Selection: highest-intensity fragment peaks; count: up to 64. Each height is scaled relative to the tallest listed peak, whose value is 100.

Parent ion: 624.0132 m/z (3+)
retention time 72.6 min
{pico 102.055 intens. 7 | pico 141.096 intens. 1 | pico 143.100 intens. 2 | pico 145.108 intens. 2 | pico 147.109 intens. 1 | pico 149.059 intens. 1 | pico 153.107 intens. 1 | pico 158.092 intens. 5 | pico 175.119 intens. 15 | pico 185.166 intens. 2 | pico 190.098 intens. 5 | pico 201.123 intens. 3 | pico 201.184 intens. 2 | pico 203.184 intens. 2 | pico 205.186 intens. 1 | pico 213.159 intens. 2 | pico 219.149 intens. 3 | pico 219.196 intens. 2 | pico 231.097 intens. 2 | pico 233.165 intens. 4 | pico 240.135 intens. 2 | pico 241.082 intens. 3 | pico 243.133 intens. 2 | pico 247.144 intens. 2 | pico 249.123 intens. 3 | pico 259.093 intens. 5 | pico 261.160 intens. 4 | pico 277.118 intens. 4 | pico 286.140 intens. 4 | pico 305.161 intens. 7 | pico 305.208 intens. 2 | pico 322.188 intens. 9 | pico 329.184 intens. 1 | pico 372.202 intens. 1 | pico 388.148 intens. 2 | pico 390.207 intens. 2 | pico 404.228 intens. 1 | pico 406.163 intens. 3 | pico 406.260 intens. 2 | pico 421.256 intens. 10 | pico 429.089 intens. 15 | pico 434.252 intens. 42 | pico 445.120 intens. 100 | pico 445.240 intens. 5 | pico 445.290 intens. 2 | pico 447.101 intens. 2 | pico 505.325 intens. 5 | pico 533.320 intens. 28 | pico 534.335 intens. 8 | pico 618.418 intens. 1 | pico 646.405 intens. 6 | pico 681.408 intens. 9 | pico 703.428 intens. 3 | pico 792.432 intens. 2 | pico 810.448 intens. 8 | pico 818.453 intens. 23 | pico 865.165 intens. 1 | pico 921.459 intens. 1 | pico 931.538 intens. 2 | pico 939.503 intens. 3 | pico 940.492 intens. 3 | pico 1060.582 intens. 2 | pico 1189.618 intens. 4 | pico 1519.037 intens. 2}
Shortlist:
  [+304.2054]-EVLGDLEEFLVFR (99%)
Intensity explained: 62% | Source protein: Phospholipid-transporting ATPase ABCA3 (Abca3, A0A0G2K1Q8) | Residues the ladder does not order: none
Ion assignments: b1 at 434.252, b2 at 533.320, b5 at 818.453, y1 at 175.119, y3 at 421.256, y2 at 322.188, y5 at 681.408, y4 at 534.335, y6 at 810.448, imm E at 102.055, y2-NH3 at 305.161, b3 at 646.405, a2 at 505.325, internal EE at 259.093, y1-NH3 at 158.092, internal LGD at 286.140, internal EF at 277.118, internal FL at 261.160, b8 at 1189.618, internal FL-CO at 233.165, y7 at 939.503, y7 isotope at 940.492, internal VF-CO at 219.149, internal EF-CO at 249.123, internal EEF at 406.163, b4 at 703.428, internal EE-H2O at 241.082, b6 at 931.538, b7 at 1060.582, internal VL-CO at 185.166, internal LE at 243.133, internal VL at 213.159, internal EEF-H2O at 388.148, y6-H2O at 792.432, whole tag at 305.208, a1 at 406.260, internal EFL at 390.207, internal EE-CO at 231.097, internal VF at 247.144, y3-NH3 at 404.228, a3 at 618.418

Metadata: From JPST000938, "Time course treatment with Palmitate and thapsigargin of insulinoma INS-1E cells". The sample was prepared from Rattus rattus. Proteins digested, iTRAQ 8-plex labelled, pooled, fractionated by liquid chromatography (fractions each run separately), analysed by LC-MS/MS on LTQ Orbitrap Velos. Conditions of this sample: material: INS-1E insulinoma cells; strain: INS-1E. Enzymatic digestion was performed using trypsin. Instrument and fragmentation method: LTQ Orbitrap Velos, HCD.